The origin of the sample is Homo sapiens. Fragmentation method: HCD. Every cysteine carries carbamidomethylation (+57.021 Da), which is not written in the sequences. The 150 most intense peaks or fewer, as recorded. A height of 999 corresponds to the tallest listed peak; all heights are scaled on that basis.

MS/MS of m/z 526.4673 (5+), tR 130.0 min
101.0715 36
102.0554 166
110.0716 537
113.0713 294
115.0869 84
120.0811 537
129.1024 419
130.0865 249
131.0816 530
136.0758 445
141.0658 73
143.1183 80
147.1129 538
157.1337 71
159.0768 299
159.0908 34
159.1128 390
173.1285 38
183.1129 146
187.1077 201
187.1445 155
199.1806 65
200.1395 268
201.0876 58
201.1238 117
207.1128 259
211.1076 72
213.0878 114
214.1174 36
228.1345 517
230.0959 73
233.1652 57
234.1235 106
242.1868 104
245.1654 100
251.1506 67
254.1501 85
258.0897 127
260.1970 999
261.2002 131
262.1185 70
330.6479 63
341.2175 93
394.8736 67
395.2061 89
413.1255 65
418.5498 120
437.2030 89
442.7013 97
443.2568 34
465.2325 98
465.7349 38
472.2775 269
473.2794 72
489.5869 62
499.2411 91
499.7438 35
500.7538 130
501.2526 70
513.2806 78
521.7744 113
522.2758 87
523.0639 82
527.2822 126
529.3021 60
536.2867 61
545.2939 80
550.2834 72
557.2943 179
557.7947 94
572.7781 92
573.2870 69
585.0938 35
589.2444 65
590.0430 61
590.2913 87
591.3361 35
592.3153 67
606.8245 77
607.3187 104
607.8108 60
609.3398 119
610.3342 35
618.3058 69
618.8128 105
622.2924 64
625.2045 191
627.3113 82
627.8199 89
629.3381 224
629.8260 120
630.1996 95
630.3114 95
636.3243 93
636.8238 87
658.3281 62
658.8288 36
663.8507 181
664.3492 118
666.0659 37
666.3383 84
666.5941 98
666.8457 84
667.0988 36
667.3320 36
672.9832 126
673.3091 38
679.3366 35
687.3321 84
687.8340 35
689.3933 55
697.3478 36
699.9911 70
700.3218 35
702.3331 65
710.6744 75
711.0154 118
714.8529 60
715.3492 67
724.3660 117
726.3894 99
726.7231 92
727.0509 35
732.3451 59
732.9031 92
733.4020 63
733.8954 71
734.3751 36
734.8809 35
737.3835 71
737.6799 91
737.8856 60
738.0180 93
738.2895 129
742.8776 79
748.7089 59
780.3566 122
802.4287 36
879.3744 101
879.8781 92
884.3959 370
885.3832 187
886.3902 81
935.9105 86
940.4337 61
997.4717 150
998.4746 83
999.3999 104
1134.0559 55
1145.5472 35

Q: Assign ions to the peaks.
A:
147.11 y1
260.20 y2
472.28 y4
609.34 y5
724.37 y6
884.40 y7
442.70 y7(2+)
997.47 y8
499.24 y8(2+)
572.78 y9(2+)
679.34 y11(2+)
714.85 y12(2+)
940.43 y16(2+)
672.98 y17(3+)
710.67 y18(3+)
159.08 b2
536.29 b10(2+)
636.32 b12(2+)
742.88 b14(2+)
129.10 y1-H2O
130.09 y1-NH3
242.19 y2-H2O
591.34 y5-H2O
592.32 y5-NH3
141.07 b2-H2O
254.15 b3-H2O
627.31 b12-H2O(2+)
627.82 b12-NH3(2+)
734.38 b14-NH3(2+)
131.08 a2
523.06 precursor-NH3(5+)
341.22 LNI internal
413.13 CDH internal
101.07 Q immonium
102.06 E immonium
110.07 H immonium
120.08 F immonium
261.20 y2 13C
473.28 y4 13C
499.74 y8(2+) 13C
636.82 b12(2+) 13C
711.02 y18(3+) 13C
715.35 y12(2+) 13C
734.88 b14-NH3(2+) 13C
998.47 y8 13C

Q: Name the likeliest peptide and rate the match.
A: GTLNIIHGQHEAVNFICDHPDIK (99%)

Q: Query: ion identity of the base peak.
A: Assignment for m/z 260.1970: y2, i.e. the last 2 residues (IK), charge 1+.

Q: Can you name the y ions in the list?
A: y1, y2, y4, y5, y6, y7, y8, y9, y11, y12, y16, y17 and y18.